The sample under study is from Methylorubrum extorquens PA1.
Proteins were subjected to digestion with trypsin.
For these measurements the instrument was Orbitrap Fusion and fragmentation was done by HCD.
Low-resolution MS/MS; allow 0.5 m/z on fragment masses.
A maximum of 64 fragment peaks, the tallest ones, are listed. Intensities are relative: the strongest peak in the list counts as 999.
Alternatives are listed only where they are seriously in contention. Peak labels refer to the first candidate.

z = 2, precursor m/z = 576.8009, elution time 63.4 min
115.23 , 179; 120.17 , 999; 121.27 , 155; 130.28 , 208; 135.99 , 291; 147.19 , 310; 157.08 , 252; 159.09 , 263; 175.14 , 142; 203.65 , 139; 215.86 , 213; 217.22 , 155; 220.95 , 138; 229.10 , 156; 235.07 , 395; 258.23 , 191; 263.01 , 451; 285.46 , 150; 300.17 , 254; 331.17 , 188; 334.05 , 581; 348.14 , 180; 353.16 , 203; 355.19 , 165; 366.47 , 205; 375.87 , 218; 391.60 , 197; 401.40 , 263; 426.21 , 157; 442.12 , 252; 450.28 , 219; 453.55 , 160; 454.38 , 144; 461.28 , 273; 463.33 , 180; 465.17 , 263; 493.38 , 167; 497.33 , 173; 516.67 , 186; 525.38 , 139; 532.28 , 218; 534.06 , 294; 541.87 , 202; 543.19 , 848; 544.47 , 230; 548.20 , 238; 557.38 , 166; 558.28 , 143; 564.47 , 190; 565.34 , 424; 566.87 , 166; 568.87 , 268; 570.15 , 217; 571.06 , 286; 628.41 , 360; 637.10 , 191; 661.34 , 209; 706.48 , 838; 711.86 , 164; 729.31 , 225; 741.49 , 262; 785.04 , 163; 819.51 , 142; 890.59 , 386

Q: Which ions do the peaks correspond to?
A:
- y1, 147.19
- y3, 331.17
- y5, 543.19
- y6, 706.48
- y7, 819.51
- y8, 890.59
- b2, 263.01
- b3, 334.05
- a2, 235.07
- imm Y, 135.99

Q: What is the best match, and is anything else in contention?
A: FDAIYPDLAK (0.99)

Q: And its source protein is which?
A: Arylesterase (KEC54_22475, A0AAX3WF62), residues 148 to 157 (not unique: other genes encoding it, 2).

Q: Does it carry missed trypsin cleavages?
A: No.

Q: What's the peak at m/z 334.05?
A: The peak at m/z 334.05 is assigned to b3, which represents the first 3 residues (FDA), charge 1+.

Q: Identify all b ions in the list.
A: b2 and b3.